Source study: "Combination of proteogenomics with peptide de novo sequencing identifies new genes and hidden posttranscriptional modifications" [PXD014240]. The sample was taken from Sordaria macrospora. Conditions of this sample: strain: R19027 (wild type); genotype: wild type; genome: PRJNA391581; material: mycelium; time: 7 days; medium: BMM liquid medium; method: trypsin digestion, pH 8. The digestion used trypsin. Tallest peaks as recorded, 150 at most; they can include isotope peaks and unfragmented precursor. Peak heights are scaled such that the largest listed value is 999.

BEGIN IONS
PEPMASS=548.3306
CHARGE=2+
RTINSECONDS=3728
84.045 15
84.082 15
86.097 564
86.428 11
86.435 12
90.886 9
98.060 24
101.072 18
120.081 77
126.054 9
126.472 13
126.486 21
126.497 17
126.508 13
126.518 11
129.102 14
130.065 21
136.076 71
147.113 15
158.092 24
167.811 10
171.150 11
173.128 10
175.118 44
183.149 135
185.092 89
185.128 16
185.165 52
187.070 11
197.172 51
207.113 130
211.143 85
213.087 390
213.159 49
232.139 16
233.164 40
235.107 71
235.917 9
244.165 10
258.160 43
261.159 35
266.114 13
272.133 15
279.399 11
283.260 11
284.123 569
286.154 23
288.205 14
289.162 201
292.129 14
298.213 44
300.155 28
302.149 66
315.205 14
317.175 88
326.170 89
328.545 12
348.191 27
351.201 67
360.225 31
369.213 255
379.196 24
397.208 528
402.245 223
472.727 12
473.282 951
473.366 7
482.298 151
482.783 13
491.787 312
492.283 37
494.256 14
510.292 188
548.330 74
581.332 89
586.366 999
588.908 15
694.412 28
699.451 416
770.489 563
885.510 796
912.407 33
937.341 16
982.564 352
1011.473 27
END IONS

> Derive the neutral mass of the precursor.
1094.647 Da = 2 × (m/z − 1.00728).

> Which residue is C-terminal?
It is arginine (R).

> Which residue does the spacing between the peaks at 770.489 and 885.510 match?
Delta = 115.021; match: aspartate (D) (residue mass 115.027).

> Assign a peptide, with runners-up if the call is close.
IPDALIALGGR (near certain, 99%)

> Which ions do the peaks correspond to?
86.097: immonium L/I, 158.092: y1-NH3, 175.118: y1, 183.149: a2, 185.092: int PD-CO, 185.128: int AL, 187.070: int DA, 211.143: b2, 213.087: int PD, 232.139: y2, 272.133: y3-NH3, 284.123: int PDA, 289.162: y3, 298.213: int ALI, 300.155: int DAL, 326.170: b3, 369.213: a4, 379.196: b4-H2O, 397.208: b4, 402.245: y4, 473.282: y5, 482.298: a5, 482.783: y10-H2O 2+, 491.787: y10 2+, 510.292: b5, 548.330: p 2+, 581.332: int PDALIA, 586.366: y6, 694.412: b7, 699.451: y7, 770.489: y8, 885.510: y9, 982.564: y10

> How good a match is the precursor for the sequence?
By calculation the m/z is 548.3297, which means an error of +1.7 ppm.

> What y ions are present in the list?
y1, y2, y3, y4, y5, y6, y7, y8, y9 and y10.